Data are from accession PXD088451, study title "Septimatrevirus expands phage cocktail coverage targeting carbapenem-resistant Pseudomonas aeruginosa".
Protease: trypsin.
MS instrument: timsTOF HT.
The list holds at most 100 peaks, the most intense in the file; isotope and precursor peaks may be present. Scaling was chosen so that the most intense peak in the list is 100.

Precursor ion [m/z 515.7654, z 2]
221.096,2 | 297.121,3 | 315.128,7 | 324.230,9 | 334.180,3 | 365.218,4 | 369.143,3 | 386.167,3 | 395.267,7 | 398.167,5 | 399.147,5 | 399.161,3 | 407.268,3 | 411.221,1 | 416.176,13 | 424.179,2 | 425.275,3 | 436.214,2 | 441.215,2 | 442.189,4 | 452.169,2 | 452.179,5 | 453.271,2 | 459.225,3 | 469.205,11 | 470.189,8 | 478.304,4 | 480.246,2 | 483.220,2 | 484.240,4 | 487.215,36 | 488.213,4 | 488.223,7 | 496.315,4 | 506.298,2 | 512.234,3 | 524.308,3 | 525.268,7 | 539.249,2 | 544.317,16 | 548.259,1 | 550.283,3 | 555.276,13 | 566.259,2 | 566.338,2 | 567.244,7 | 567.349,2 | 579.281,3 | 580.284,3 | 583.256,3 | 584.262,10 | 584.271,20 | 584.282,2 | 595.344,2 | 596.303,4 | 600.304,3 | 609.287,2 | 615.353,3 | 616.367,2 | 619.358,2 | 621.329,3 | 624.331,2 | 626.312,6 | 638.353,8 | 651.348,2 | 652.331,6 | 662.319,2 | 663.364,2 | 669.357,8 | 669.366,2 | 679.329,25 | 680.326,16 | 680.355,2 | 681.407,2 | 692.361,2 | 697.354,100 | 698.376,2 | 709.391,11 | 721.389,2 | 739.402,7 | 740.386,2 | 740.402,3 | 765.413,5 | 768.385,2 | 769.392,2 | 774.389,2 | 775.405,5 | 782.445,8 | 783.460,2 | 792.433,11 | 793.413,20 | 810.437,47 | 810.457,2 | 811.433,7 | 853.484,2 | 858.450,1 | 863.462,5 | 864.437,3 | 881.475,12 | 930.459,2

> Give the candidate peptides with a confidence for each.
TANEAPLLAM
Reliability: 99%

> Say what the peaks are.
y2+ = 221.096, internal ANE-H2O = 297.121, internal ANE = 315.128, internal PLL = 324.230, y3+ = 334.180, internal ANEA = 386.167, internal APLL = 395.267, b4-H2O+ = 398.167, b4-NH3+ = 399.147, b4+ = 416.176, b5-H2O+ = 469.205, b5-NH3+ = 470.189, b5+ = 487.215, b5+ isotope = 488.223, y5+ = 544.317, b6-H2O+ = 566.259, b6-NH3+ = 567.244, b6+ = 584.271, y6+ = 615.353, a7+ = 669.357, b7+ = 697.354, a8+ = 782.445, b8-H2O+ = 792.433, b8-NH3+ = 793.413, b8+ = 810.437, b8+ isotope = 811.433, a9+ = 853.484, y8+ = 858.450, b9-H2O+ = 863.462, b9-NH3+ = 864.437, b9+ = 881.475

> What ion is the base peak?
It is b7+ at m/z 697.354: the first 7 residues (TANEAPL), charge 1+.